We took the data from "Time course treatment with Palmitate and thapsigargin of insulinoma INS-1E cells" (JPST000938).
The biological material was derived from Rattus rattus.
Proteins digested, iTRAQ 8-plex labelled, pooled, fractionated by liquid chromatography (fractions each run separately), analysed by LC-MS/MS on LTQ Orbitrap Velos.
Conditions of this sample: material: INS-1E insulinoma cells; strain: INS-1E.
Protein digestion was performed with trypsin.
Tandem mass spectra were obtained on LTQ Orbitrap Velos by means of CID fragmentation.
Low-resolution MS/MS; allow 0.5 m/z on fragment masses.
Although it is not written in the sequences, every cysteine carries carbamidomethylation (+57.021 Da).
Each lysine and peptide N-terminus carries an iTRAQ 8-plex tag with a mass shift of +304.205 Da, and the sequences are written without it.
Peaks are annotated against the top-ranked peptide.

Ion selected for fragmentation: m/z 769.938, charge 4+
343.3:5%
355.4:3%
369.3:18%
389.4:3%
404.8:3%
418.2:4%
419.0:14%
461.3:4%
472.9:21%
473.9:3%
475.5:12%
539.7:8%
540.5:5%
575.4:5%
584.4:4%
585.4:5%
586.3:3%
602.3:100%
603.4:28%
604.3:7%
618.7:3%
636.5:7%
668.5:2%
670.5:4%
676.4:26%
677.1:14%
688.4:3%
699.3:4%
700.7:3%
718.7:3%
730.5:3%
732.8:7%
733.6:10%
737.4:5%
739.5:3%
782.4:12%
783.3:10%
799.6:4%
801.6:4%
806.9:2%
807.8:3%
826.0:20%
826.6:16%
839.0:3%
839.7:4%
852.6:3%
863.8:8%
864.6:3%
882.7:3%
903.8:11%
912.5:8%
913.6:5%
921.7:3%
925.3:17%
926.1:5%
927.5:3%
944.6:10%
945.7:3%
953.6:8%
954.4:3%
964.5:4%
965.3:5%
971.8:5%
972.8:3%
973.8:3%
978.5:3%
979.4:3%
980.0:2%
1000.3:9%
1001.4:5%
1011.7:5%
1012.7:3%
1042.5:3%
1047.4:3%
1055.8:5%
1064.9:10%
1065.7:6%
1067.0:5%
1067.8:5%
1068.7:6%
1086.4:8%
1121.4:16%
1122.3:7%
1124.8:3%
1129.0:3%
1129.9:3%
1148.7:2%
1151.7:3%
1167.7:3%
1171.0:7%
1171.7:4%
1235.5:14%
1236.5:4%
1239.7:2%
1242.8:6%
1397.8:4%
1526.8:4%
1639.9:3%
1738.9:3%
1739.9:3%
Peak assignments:
- y5, 602.3
- y8, 944.6
- y8^2, 472.9
- y11^2, 636.5
- y14^2, 806.9
- y15^2, 863.8
- y17^2, 964.5
- y18^2, 1000.3
- y19^2, 1064.9
- y20^2, 1121.4
- b1, 737.4
- b1^2, 369.3
- b2^2, 419.0
- b3^2, 475.5
- b7^2, 676.4
- b9^2, 782.4
- b11^2, 903.8
- b17^3, 826.0
- y8-17, 927.5
- y5 13C, 603.4
- y8 13C, 945.7
Plausible peptides:
1. KVIEASDIVLEVLDARDPLGCR, probability 99%
Mods: only the fixed ones; Calculated monoisotopic mass: 3075.7212 Da; Matched intensity: 47%; Bond coverage: 11 of 21; Protein: Guanine nucleotide-binding protein-like 3 (Gnl3, Q811S9); Position in protein: 134-155; Residues the ladder does not order: S6-D7, L10-E11, V12-D14, A15-D17, P18-R22